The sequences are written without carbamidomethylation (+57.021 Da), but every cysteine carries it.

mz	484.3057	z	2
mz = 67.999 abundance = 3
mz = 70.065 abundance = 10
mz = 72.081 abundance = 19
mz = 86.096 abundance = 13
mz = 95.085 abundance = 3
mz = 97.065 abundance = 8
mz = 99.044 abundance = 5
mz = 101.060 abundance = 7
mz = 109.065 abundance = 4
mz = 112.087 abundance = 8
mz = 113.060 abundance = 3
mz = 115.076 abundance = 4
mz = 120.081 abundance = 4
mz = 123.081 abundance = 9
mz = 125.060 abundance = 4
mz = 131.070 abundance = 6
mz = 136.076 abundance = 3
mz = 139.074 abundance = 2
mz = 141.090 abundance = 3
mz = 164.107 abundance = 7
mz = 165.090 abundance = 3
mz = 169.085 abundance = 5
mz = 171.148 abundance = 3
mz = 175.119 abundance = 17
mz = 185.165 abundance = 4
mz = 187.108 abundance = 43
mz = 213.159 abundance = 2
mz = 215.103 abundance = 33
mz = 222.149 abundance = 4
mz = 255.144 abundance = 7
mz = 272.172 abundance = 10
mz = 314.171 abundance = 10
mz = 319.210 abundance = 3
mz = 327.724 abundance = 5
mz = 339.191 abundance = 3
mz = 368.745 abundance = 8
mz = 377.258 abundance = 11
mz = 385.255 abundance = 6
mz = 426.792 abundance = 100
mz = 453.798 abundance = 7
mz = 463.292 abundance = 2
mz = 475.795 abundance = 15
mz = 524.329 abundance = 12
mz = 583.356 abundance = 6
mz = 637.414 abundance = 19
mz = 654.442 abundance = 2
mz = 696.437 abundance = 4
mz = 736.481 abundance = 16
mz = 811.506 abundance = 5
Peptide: DVVIRIPR, 99%
Modified residues: none
Elemental formula: C43H78N14O11
Monoisotopic mass: 966.5974 Da
Error: -0.6 ppm
Intensity explained: 78%
Bonds covered: 6 of 7
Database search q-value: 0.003
Neutral mass: 966.597 Da
Cleavage: one end was not made by the enzyme
Residues whose order the peaks leave open: I4-R5
Fragment annotation: 70.065 (immonium P), 72.081 (immonium V), 86.096 (immonium L/I), 112.087 (immonium R-NH3), 175.119 (y1), 185.165 (int(VI-CO)), 187.108 (a2), 213.159 (int(VI)), 215.103 (b2), 255.144 (y2-NH3), 272.172 (y2), 314.171 (b3), 319.210 (y5-NH3^2), 327.724 (y5^2), 368.745 (y6-NH3^2), 377.258 (y6^2), 385.255 (y3), 426.792 (y7^2), 475.795 (prec-NH3^2), 524.329 (y4-NH3), 583.356 (b5), 637.414 (y5-NH3), 654.442 (y5), 696.437 (b6), 736.481 (y6-NH3)

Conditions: Sample from Xenopus laevis. Proteins were proteolysed with trypsin. Acquired on Q Exactive.